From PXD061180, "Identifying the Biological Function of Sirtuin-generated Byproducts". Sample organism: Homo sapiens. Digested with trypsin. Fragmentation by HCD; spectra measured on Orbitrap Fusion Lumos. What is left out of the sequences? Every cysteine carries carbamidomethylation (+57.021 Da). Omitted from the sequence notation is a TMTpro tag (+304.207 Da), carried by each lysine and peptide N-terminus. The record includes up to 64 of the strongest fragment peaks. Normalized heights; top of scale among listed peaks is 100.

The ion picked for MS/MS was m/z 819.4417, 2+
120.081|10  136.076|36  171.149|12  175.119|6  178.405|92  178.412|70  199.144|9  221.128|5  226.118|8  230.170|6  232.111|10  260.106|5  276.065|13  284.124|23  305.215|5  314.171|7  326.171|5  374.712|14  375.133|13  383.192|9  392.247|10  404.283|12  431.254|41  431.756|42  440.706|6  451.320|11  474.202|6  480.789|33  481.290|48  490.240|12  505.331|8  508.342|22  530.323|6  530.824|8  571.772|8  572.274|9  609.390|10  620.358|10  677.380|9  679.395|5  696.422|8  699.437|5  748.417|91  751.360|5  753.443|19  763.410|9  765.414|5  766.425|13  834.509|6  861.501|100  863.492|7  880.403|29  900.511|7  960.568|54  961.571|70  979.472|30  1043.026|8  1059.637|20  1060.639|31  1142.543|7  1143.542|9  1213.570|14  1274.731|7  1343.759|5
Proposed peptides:
#1 VTDGALVVVDCVS (secure)
PTMs: only the fixed ones | Molecular formula: C64[13C]7H121N15[15N]2O24S | Calculated monoisotopic mass: 1636.8667 Da | Matched intensity: 27% | Bond coverage: 8 of 12 | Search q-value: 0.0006 | Organism: Homo sapiens | Neutral mass: 1636.869 Da | Residues the ladder does not order: V9-S13
Peaks accounted for:
120.081|10 [?]  136.076|36 [?]  171.149|12 [?]  175.119|6 [?]  178.405|92 [?]  178.412|70 [?]  199.144|9 [?]  221.128|5 [?]  226.118|8 [?]  230.170|6 [?]  232.111|10 [?]  260.106|5 [?]  276.065|13 [?]  284.124|23 [?]  305.215|5 [whole tag]  314.171|7 [VVD internal]  326.171|5 [?]  374.712|14 [?]  375.133|13 [VDC internal]  383.192|9 [?]  392.247|10 [?]  404.283|12 [b1]  431.254|41 [?]  431.756|42 [?]  440.706|6 [?]  451.320|11 [?]  474.202|6 [VVDC internal]  480.789|33 [?]  481.290|48 [?]  490.240|12 [?]  505.331|8 [b2]  508.342|22 [?]  530.323|6 [?]  530.824|8 [?]  571.772|8 [?]  572.274|9 [?]  609.390|10 [?]  620.358|10 [b3]  677.380|9 [b4]  679.395|5 [?]  696.422|8 [?]  699.437|5 [?]  748.417|91 [b5]  751.360|5 [?]  753.443|19 [?]  763.410|9 [?]  765.414|5 [?]  766.425|13 [?]  834.509|6 [?]  861.501|100 [b6]  863.492|7 [?]  880.403|29 [?]  900.511|7 [?]  960.568|54 [b7]  961.571|70 [?]  979.472|30 [?]  1043.026|8 [?]  1059.637|20 [b8]  1060.639|31 [?]  1142.543|7 [?]  1143.542|9 [?]  1213.570|14 [?]  1274.731|7 [?]  1343.759|5 [?]